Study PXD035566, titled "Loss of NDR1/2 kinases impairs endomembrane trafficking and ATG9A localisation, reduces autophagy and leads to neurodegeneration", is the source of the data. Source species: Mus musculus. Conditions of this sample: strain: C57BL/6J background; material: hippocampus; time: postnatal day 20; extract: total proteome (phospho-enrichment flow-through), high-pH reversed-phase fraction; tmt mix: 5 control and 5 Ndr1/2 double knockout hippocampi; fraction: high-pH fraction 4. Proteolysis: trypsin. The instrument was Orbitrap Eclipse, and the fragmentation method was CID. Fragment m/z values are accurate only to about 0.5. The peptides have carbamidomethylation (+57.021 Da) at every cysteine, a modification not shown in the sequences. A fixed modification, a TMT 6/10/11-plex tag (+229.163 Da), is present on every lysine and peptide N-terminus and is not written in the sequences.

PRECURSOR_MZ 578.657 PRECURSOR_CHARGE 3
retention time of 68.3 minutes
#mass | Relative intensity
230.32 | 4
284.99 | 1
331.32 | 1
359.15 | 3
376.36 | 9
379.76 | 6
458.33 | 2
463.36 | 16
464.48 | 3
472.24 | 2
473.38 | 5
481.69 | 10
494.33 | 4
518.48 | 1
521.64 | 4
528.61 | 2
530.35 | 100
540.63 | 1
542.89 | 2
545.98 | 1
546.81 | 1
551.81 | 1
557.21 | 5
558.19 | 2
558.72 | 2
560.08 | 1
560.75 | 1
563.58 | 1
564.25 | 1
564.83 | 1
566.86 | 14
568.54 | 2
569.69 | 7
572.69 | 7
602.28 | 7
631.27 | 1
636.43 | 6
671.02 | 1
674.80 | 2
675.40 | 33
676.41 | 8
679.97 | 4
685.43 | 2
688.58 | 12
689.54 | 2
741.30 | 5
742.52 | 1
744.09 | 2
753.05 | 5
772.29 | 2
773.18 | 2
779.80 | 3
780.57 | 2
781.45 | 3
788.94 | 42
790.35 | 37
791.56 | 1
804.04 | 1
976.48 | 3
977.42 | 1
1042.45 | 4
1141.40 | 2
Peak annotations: 376.36 is y1 +K, 463.36 is y2 +S, 675.40 is y4 +VI, 790.35 is y5 +D, 976.48 is y6 +W, 566.86 is y7++ +R, 688.58 is y9++ +NE, 359.15 is b1 +E, 473.38 is b2 +N, 602.28 is b3 +E, 379.76 is b4++ +R, 530.35 is b6++ +WD, 636.43 is b8++ +VI, 741.30 is b4-NH3, 1042.45 is b6-NH3, 572.69 is p-H2O+++, 464.48 is y2 M+1, 676.41 is y4 M+1, 977.42 is y6 M+1
Suggested sequence: ENERWDVISK - near certain
Modifications: only the fixed ones
Matched intensity: 67%
Backbone bonds with an ion: 8 of 9
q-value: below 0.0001
From protein: Asparagine--tRNA ligase, cytoplasmic (Nars1, Q8BP47)
Organism: Mus musculus
Order taken from the database: V7-I8